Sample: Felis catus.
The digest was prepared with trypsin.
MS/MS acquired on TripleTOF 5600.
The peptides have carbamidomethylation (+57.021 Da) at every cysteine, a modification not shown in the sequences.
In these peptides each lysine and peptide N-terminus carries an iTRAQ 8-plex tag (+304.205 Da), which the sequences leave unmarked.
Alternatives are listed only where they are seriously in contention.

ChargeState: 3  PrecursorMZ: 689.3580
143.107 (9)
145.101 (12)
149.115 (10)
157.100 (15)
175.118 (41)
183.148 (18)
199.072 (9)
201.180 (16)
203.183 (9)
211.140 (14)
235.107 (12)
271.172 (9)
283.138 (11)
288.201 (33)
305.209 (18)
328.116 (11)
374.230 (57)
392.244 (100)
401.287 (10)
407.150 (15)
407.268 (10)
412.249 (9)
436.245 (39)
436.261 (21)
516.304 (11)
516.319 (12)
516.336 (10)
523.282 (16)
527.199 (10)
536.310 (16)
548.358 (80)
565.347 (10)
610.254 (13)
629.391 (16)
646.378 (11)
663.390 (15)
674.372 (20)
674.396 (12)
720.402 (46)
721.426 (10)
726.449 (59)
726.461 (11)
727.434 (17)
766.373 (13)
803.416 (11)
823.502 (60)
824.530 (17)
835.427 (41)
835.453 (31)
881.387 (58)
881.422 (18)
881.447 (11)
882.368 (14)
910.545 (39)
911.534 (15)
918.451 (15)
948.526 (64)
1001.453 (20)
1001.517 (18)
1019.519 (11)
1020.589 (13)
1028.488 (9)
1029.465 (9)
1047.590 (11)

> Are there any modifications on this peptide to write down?
Modifications to report: none.

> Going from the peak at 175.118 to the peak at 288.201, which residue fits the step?
The spacing comes out at 113.083. That corresponds to leucine or isoleucine (L/I), residue mass 113.084.

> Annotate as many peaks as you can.
823.50 (y7+) | 726.45 (y6+) | 881.39 (b5+) | 175.12 (y1+) | 910.55 (y8+) | 288.20 (y2+) | 436.26 (b1+) | 536.31 (internal PPIVE) | 629.39 (y5+) | 523.28 (b2+) | 766.37 (b4+) | 1020.59 (y9-H2O+) | 516.32 (y4+) | 271.17 (y2-NH3+) | 412.25 (y7++)

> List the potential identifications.
MSQDDFQSPPIVELR [near certain]